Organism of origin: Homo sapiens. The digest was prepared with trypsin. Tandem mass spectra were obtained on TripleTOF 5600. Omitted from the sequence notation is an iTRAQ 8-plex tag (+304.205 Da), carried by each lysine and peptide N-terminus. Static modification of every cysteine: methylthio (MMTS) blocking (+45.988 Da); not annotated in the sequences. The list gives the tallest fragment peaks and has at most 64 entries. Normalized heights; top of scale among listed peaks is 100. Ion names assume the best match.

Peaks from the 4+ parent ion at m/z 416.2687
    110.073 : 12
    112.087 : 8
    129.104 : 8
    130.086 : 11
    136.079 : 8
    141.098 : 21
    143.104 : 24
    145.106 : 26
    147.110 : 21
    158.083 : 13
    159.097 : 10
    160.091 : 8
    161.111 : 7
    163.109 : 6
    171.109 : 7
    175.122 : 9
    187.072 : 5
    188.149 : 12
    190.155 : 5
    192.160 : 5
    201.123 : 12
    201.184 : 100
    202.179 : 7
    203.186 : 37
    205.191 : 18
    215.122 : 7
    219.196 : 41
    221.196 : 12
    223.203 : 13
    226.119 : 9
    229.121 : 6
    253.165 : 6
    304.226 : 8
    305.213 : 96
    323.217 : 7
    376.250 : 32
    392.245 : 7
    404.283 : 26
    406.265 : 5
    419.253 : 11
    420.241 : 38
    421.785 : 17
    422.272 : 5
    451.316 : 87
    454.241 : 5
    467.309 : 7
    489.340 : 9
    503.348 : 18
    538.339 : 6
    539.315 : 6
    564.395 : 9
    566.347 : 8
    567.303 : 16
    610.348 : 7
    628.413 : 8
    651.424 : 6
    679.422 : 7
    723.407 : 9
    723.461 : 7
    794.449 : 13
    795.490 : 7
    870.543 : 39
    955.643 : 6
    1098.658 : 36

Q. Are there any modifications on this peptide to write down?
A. No, there is none to report.

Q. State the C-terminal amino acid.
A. Residue: lysine (K).

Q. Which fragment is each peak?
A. 451.316 -> y1, 564.395 -> y2, 679.422 -> y3, 376.250 -> b1, 489.340 -> b2, 323.217 -> b3++, 870.543 -> b5, 1098.658 -> b7, 628.413 -> b3-NH3, 112.087 -> imm. R-NH3, 305.213 -> whole tag

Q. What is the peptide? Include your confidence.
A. AIRPQIDLK 99%

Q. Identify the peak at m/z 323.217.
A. The ion at m/z 323.217 is b3++, corresponding to the first 3 residues (AIR), charge 2+.

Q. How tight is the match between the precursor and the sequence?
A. The calculated m/z is 416.2685, so the error is +0.4 ppm.

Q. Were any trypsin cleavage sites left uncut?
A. None were missed.

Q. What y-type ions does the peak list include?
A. y1, y2 and y3.